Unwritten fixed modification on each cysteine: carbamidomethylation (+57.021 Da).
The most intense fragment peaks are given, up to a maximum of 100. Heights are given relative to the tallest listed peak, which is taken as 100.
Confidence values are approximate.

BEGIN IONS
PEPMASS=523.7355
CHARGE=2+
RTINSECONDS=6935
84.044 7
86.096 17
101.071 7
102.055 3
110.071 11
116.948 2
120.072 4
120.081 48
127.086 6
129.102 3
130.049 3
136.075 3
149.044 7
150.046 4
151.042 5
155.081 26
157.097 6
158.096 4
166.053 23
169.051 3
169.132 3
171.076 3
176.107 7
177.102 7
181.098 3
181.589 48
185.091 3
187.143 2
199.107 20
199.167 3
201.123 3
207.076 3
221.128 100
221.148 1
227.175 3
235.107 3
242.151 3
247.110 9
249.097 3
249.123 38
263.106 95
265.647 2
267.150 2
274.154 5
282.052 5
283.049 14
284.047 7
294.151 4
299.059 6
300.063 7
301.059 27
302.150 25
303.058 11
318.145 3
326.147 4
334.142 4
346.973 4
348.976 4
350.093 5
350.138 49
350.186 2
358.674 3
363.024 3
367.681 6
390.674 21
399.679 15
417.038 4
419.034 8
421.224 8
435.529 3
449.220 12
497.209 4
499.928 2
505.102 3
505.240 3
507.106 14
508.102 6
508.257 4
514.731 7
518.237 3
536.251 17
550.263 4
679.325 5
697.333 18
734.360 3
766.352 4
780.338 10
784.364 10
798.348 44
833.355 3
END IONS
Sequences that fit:
* TFPGFFSPM[+15.9949] - 95%
PTMs: oxidation on M9
Theoretical neutral mass: 1045.4579 Da
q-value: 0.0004
Protein match: Fibrinogen alpha chain (FGA, P02671)
Residues: 528-536
Species: Homo sapiens
Neutral mass: 1045.456 Da
Peptide ends: one end was not made by the enzyme
Order not fixed by the main ion series: T1-F2, P3-F5
Matched peaks:
  221.13 a2
  263.11 y2
  350.14 y3
  120.08 imm F
  798.35 y7
  249.12 b2
  155.08 int(PG)
  302.15 int(FPG)
  166.05 y1
  199.11 y2-64
  697.33 b6
  536.25 int(PGFFS)
  449.22 int(FPGF)
  784.36 b7
  780.34 y7-18
  514.73 prec-18^2+
  157.10 int(SP-28)
  127.09 int(PG-28)
  679.33 b6-18
  550.26 b5
  766.35 b7-18
  497.21 y4
  102.06 y1-64
  235.11 int(FS)
  185.09 int(SP)

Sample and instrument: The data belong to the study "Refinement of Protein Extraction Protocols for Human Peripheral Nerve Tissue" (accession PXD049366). Sample species: Homo sapiens. Recorded for this sample: material: sural nerve tissue, fresh frozen; extract: 8 M urea, Bioruptor sonication. The enzyme used for digestion was trypsin. The spectra come from Orbitrap Eclipse, and fragmentation was by HCD.